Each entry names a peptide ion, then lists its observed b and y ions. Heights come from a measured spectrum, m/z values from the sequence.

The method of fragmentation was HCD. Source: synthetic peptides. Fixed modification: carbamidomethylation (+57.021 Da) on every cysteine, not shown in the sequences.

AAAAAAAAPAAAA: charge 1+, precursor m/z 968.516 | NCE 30
143.0815: 2 "b2"
214.1186: 10 "b3"
232.1292: 3 "y3"
285.1557: 25 "b4"
356.1928: 45 "b5"
400.2191: 50 "y5"
427.2299: 85 "b6"
471.2562: 14 "y6"
498.2671: 100 "b7"
569.3042: 27 "b8"
666.3569: 9 "b9"
737.3940: 7 "b10"
808.4312: 4 "b11"

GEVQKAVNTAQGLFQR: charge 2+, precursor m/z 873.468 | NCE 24
175.1190: 16 "y1"
187.0713: 10 "b2"
286.1397: 27 "b3"
303.1775: 18 "y2"
414.1983: 33 "b4"
450.2459: 29 "y3"
542.2933: 20 "b5"
563.3300: 4 "y4"
613.3304: 55 "b6"
620.3515: 38 "y5"
666.8727: 41 "y12(2+)"
712.3988: 69 "b7"
722.3832: 15 "b14(2+)"
730.9020: 38 "y13(2+)"
748.4100: 23 "y6"
780.4363: 59 "y14(2+)"
819.4471: 33 "y7"
826.4418: 17 "b8"
844.9576: 5 "y15(2+)"
920.4948: 35 "y8"
927.4894: 11 "b9"
998.5266: 10 "b10"
1034.5377: 91 "y9"
1126.5851: 13 "b11"
1133.6062: 62 "y10"
1204.6433: 100 "y11"
1296.6907: 11 "b13"
1332.7383: 21 "y12"
1443.7590: 3 "b14"
1460.7969: 2 "y13"
1571.8176: 3 "b15"

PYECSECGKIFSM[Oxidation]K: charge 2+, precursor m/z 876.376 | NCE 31
147.1128: 22 "y1"
261.1234: 100 "b2"
294.1482: 28 "y2"
381.1802: 63 "y3"
390.1660: 95 "b3"
528.2487: 66 "y4"
550.1966: 39 "b4"
612.7548: 8 "b10(2+)"
637.2286: 10 "b5"
641.3327: 20 "y5"
681.7961: 26 "y11(2+)"
729.8051: 4 "b12(2+)"
746.3174: 51 "y12(2+)"
766.2712: 19 "b6"
803.3228: 10 "b13(2+)"
826.4492: 23 "y7"
827.8491: 52 "y13(2+)"
926.3019: 14 "b7"
983.3234: 11 "b8"
986.4798: 36 "y8"
1111.4183: 37 "b9"
1115.5223: 18 "y9"
1202.5544: 39 "y10"
1224.5023: 43 "b10"
1362.5851: 39 "y11"
1371.5708: 31 "b11"
1458.6028: 10 "b12"
1491.6277: 30 "y12"
1654.6909: 5 "y13"

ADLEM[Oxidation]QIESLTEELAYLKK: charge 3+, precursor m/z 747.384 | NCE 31
147.1128: 52 "y1"
187.0713: 33 "b2"
275.2078: 22 "y2"
300.1554: 43 "b3"
388.2918: 18 "y3"
429.1980: 25 "b4"
497.2844: 11 "y8(2+)"
547.8082: 30 "y9(2+)"
551.3552: 30 "y4"
576.2334: 11 "b5"
604.3503: 10 "y10(2+)"
622.3923: 42 "y5"
647.8663: 22 "y11(2+)"
712.3876: 53 "y12(2+)"
735.4763: 25 "y6"
768.9296: 35 "y13(2+)"
817.3760: 17 "b7"
832.9589: 28 "y14(2+)"
864.5189: 45 "y7"
906.4766: 100 "y15(2+)"
970.9979: 60 "y16(2+)"
993.5615: 63 "y8"
1027.5399: 23 "y17(2+)"
1094.6093: 70 "y9"
1294.7253: 45 "y11"
1423.7679: 35 "y12"
1536.8519: 15 "y13"

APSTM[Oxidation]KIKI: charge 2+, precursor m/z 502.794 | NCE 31
132.1019: 10 "y1"
169.0972: 16 "b2"
256.1292: 5 "b3"
260.1969: 20 "y2"
357.1768: 2 "b4"
373.2809: 1 "y3"
418.7491: 9 "y7(2+)"
437.2468: 23 "b8(2+)"
467.2755: 100 "y8(2+)"
501.3759: 3 "y4"
504.2122: 2 "b5"
632.3073: 3 "b6"
648.4113: 4 "y5"
745.3913: 14 "b7"
749.4590: 8 "y6"
836.4910: 28 "y7"
873.4863: 1 "b8"
933.5438: 4 "y8"

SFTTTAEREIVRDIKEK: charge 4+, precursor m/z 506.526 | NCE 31
147.1128: 9 "y1"
235.1077: 11 "b2"
276.1554: 2 "y2"
495.9510: 1 "y12(3+)"
500.8111: 1 "y8(2+)"
517.3344: 1 "y4"
529.6335: 5 "y13(3+)"
563.3161: 17 "y14(3+)"
596.9987: 100 "y15(3+)"
626.3303: 1 "b16(3+)"
646.0215: 5 "y16(3+)"
793.9467: 2 "y13(2+)"
844.4705: 1 "y14(2+)"

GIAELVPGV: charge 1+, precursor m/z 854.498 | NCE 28
171.1128: 3 "b2"
175.1077: 1 "y2"
242.1499: 11 "b3"
272.1605: 82 "y3"
371.1925: 50 "b4"
371.2289: 13 "y4"
484.2766: 100 "b5"
583.3450: 95 "b6"
680.3978: 3 "b7"
737.4192: 2 "b8"

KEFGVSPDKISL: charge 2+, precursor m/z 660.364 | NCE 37
132.1019: 29 "y1"
219.1339: 100 "y2"
258.1448: 54 "b2"
332.2180: 8 "y3"
405.2133: 50 "b3"
460.3130: 25 "y4"
462.2347: 17 "b4"
551.3006: 33 "b10(2+)"
561.3031: 100 "b5"
575.3399: 4 "y5"
594.8166: 17 "b11(2+)"
648.3351: 100 "b6"
672.3926: 46 "y6"
745.3879: 8 "b7"
759.4247: 33 "y7"
858.4931: 4 "y8"
860.4149: 92 "b8"
915.5146: 17 "y9"
988.5098: 63 "b9"
1062.5830: 25 "y10"
1101.5939: 8 "b10"
1191.6256: 8 "y11"